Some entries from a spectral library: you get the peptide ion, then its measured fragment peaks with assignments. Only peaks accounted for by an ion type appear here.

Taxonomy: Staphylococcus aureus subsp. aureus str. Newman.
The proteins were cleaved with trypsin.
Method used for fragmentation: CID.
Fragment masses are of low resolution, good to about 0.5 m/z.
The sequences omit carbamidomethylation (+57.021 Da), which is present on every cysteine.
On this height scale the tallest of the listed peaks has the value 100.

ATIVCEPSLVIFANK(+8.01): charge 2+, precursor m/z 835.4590
[268.13,6] b3-H2O+
[385.26,8] b4+
[487.41,20] y4+
[527.39,4] b5-H2O+
[545.35,4] b5+
[600.41,19] y5+
[643.54,5] y11++
[656.34,19] b6-H2O+
[674.38,13] b6+
[692.86,20] y12++
[699.43,15] y6+
[749.49,10] y13++
[812.67,6] y7+
[826.66,4] precursor-H2O++
[899.64,4] y8+
[953.62,12] b9-H2O+
[971.65,3] b9+
[979.71,3] y9-NH3+
[996.70,100] y9+
[1052.64,6] b10-H2O+
[1053.78,3] b10-H2O+ M+1
[1070.68,11] b10+
[1125.66,64] y10+
[1183.67,11] b11+
[1285.76,65] y11+
[1330.86,4] b12+
[1384.80,14] y12+
[1401.81,4] b13+
Probability correct: 0.99

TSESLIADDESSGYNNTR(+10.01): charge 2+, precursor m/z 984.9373
[514.36,27] y4+
[518.28,6] b5+
[613.43,15] b6-H2O+
[631.44,11] b6+
[677.37,10] y5+
[684.57,8] b7-H2O+
[702.52,10] b7+
[734.52,31] y6+
[735.47,12] y6+ M+1
[799.62,7] b8-H2O+
[821.56,43] y7+
[822.50,21] y7+ M+1
[908.55,32] y8+
[909.55,9] y8+ M+1
[932.51,10] b9+
[1037.66,35] y9+
[1038.70,9] y9+ M+1
[1135.53,7] y10-NH3+
[1148.69,8] b11+
[1152.55,26] y10+
[1153.58,9] y10+ M+1
[1267.69,51] y11+
[1268.78,31] y11+ M+1
[1320.68,11] y12-H2O+
[1321.69,12] y12-NH3+
[1322.74,6] y12-NH3+ M+1
[1338.67,100] y12+
[1339.69,69] y12+ M+1
[1434.75,6] y13-NH3+
[1437.72,6] b14-H2O+
[1451.81,25] y13+
[1452.82,24] y13+ M+1
[1455.84,8] b14+
Probability correct: 0.99

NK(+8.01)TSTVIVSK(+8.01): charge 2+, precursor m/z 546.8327
[233.23,2] b2-H2O+
[234.12,6] b2-NH3+
[242.15,2] y2+
[251.15,4] b2+
[341.26,3] y3+
[352.32,3] b3+
[537.55,100] precursor-H2O++
[741.52,14] y7+
[824.52,5] y8-H2O+
[842.54,27] y8+
[851.57,2] b8+
Probability correct: 0.95

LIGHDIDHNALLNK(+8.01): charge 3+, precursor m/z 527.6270
[199.14,8] a2+
[227.21,2] b2+
[284.18,3] b3+
[452.41,16] y12+++
[489.99,11] y13+++
[566.47,4] y5+
[669.20,18] y12-H2O++ or y12-NH3++
[678.04,100] y12++
[680.49,6] y6+
[734.58,9] y13++
[764.48,4] b7+
Probability correct: 0.99